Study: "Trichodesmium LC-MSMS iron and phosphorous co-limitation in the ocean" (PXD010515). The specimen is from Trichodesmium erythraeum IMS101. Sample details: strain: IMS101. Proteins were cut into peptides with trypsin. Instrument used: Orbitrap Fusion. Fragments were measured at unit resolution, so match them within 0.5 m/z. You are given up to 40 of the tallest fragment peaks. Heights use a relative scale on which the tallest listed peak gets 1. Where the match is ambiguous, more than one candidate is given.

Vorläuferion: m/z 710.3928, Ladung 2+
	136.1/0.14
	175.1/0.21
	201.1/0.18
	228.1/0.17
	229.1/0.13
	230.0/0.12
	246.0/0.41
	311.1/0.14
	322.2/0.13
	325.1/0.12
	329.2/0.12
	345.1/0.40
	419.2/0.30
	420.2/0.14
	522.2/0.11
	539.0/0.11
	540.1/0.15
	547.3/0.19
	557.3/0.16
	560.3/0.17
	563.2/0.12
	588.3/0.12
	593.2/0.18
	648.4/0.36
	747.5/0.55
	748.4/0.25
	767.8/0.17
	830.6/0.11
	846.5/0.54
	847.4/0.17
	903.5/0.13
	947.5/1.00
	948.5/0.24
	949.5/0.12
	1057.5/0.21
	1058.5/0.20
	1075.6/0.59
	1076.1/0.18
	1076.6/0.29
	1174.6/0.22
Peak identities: 175.1 [y1], 228.1 [b2-H2O], 246.0 [b2], 322.2 [y2], 345.1 [b3], 419.2 [y3], 547.3 [y4], 557.3 [b5-NH3], 648.4 [y5], 747.5 [y6], 748.4 [y6 13C], 846.5 [y7], 847.4 [y7 13C], 947.5 [y8], 948.5 [y8 13C], 1057.5 [y9-H2O], 1075.6 [y9], 1174.6 [y10]
Best match: MNVQTVVTKPFR
Confidence in the match: very strong
Modifications: none
Chemical formula: C63H106N18O17S
Calculated monoisotopic mass: 1418.7704 Da
Precursor error: +0.5 ppm
Explained intensity: 65%
Protein match: phosphoglucomutase (alpha-D-glucose-1,6-bisphosphate-dependent) (Tery_1084, Q116X2)
Stretches of unproven order: M1-N2